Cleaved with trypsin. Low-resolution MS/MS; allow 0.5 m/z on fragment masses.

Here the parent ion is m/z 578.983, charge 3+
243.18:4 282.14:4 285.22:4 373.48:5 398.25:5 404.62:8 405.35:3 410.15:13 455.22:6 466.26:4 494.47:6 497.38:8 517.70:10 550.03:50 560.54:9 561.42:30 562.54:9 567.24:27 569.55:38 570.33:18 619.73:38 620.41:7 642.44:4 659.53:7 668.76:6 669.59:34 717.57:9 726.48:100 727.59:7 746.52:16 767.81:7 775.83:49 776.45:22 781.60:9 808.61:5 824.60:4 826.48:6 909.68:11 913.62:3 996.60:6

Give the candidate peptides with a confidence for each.
SPVNVNQSYSIK[Label:13C(6)15N(2)]PGTK[Label:13C(6)15N(2)]
Match confidence: confident

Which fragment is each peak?
b4 398.25
y8^2 455.22
b5 497.38
y14^3 517.70
y15^3 550.03
y11^2 619.73
y6-NH3 642.44
y6 659.53
y12^2 669.59
y13-H2O^2 717.57
y13^2 726.48
y7 746.52
y14^2 775.83
y15^2 824.60
b8 826.48
y8 909.68
y9 996.60